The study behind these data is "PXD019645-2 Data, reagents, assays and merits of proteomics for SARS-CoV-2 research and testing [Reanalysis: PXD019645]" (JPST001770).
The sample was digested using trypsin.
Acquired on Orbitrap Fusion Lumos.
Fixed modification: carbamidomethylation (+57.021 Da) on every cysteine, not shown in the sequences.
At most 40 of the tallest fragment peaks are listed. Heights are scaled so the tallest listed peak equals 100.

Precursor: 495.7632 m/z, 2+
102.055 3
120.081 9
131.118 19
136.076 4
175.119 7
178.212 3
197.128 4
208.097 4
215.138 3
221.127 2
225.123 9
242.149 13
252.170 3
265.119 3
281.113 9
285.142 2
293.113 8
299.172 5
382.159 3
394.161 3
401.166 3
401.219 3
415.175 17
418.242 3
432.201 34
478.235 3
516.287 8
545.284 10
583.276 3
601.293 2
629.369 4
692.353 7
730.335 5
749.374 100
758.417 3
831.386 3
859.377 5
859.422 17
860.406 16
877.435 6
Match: LQGFIPCR
Match confidence: 0.99
Modifications: only the fixed ones
Chemical formula: C44H71N13O11S
Theoretical neutral mass: 989.5117 Da
Explained intensity: 64%
Neutral mass: 989.512 Da
Assigned peaks:
102.055 3 "?"
120.081 9 "Imm-F"
131.118 19 "?"
136.076 4 "?"
175.119 7 "y1+"
178.212 3 "?"
197.128 4 "?"
208.097 4 "?"
215.138 3 "?"
221.127 2 "?"
225.123 9 "b2-NH3+"
242.149 13 "b2+"
252.170 3 "?"
265.119 3 "?"
281.113 9 "?"
285.142 2 "?"
293.113 8 "?"
299.172 5 "b3+"
382.159 3 "?"
394.161 3 "?"
401.166 3 "?"
401.219 3 "?"
415.175 17 "y3-NH3+"
418.242 3 "?"
432.201 34 "y3+"
478.235 3 "?"
516.287 8 "?"
545.284 10 "y4+"
583.276 3 "?"
601.293 2 "?"
629.369 4 "?"
692.353 7 "y5+"
730.335 5 "?"
749.374 100 "y6+"
758.417 3 "?"
831.386 3 "?"
859.377 5 "?"
859.422 17 "?"
860.406 16 "y7-NH3+"
877.435 6 "y7+"